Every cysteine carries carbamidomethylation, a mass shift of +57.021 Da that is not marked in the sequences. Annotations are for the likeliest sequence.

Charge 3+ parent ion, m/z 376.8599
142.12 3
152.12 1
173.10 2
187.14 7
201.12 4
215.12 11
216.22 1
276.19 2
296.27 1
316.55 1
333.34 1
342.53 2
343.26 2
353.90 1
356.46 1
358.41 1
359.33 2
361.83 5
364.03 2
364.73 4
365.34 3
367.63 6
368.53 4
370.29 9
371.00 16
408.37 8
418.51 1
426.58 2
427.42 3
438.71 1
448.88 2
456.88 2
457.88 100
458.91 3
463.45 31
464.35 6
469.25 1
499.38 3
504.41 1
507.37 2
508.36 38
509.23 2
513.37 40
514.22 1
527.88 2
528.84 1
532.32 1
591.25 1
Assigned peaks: y2 = 276.19 | y6++ = 364.73 | y7++ = 408.37 | y8++ = 457.88 | y9++ = 508.36 | b2 = 215.12 | b8++ = 427.42 | a2 = 187.14 | prec-H2O+++ = 371.00
Rank 1: LTVSHGEETR
Certainty: 99%
PTMs: none
Calculated mass: 1127.5571 Da
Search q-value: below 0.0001

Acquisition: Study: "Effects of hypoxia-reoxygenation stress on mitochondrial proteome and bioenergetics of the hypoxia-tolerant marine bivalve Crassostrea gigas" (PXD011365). The sample comes from Magallana gigas. Recorded for this sample: material: gill mitochondria; extract: phosphoprotein-enriched mitochondrial proteins. The proteins underwent trypsin digestion. MS2 resolution: low (0.5 m/z tolerance).